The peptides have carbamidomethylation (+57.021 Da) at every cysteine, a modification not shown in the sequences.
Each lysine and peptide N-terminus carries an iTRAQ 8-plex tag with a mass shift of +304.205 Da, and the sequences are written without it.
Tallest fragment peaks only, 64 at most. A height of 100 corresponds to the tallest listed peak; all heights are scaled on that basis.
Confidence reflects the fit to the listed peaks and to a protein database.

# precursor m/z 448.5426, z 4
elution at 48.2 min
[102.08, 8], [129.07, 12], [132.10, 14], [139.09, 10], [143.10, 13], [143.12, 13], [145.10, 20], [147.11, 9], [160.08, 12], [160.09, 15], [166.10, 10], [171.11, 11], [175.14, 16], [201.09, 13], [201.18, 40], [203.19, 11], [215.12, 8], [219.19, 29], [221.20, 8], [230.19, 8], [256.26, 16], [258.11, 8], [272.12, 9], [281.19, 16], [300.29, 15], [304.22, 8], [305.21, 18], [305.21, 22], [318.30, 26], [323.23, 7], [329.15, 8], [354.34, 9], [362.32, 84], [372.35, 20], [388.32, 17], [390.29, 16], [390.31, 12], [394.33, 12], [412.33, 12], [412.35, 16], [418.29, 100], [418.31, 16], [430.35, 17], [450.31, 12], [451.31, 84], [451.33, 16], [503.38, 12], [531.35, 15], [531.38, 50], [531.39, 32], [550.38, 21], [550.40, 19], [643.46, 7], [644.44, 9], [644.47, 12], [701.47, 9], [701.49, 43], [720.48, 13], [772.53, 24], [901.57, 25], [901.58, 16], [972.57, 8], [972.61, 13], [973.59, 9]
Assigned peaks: internal GAE at 258.11 | intact tag at 305.21 | internal GAEA at 329.15 | a1 at 390.31 | b1 at 418.29 | y1 at 451.31 | a2 at 503.38 | b2 at 531.38 | y2 at 550.38 | b3 at 644.47 | b4 at 701.49 | b5 at 772.53 | b6 at 901.57 | b7 at 972.61
Putative peptide: LLLGAEAVGLVK
Confidence: almost certain, 99%
Modified residues: only the fixed ones; Chemical formula: C69[13C]14H147N19[15N]2O21; Matched intensity: 36%; Taxon: Mus musculus; Order not shown by the fragments: V8-L10

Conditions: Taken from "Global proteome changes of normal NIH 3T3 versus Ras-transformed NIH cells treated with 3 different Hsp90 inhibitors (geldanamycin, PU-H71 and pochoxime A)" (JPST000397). Sample origin: Mus musculus. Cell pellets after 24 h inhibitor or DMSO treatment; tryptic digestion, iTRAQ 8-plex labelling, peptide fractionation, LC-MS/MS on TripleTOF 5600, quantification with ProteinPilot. Sample details: material: cultured fibroblast cells; time: 24 h treatment; medium: DMEM with 10% fetal bovine serum; mixed in run: normal NIH-3T3 and Ras-transformed NIH-3T3 cells treated with vehicle (DMSO), geldanamycin, PU-H71 or pochoxime A. The proteins were cleaved with trypsin. Acquisition instrument: TripleTOF 5600.